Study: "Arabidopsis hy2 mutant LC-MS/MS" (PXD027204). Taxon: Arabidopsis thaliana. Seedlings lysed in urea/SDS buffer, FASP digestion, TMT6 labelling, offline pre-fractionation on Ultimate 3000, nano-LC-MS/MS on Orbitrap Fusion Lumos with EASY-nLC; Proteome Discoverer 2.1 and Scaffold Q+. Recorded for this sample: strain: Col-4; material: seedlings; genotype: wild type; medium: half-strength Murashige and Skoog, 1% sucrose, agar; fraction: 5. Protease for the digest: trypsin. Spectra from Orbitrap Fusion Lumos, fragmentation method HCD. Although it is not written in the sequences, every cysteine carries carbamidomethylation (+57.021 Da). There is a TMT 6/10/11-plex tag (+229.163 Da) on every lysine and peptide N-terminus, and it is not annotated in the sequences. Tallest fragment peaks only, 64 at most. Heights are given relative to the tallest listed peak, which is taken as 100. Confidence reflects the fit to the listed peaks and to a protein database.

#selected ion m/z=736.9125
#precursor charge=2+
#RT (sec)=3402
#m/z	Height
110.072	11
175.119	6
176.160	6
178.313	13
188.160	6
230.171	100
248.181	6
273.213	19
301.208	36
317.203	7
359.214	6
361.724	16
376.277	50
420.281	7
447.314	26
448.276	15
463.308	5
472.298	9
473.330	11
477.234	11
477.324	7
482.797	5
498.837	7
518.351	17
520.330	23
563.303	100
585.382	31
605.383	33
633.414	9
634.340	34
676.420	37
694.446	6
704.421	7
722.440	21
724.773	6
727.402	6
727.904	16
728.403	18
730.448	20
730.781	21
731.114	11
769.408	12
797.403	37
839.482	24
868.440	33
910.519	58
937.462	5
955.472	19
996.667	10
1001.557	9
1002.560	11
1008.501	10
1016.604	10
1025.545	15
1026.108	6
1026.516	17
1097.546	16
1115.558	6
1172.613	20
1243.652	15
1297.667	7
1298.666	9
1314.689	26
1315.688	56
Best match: AFDAYASAAK (confidence 0.99)
Elemental formula: C62[13C]8H107N13[15N]2O19
Bonds covered: 9 of 9
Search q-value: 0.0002
Measured neutral mass: 1471.810 Da
Stretches of unproven order: none
Fragment matches:
- y1, 376.277
- y2, 447.314
- y3, 518.351
- y4, 605.383
- y5, 676.420
- y6, 839.482
- y7, 910.519
- y8, 1025.545
- y9, 1172.613
- b1, 301.208
- b2, 448.276
- b3, 563.303
- b4, 634.340
- b5, 797.403
- b6, 868.440
- b7, 955.472
- b8, 1026.516
- b9, 1097.546
- b7-H2O, 937.462
- b8-H2O, 1008.501
- a1, 273.213
- a2, 420.281
- a5, 769.408
- prec-H2O^2, 727.904
- prec-NH3^2, 728.403
- cleaved tag, 230.171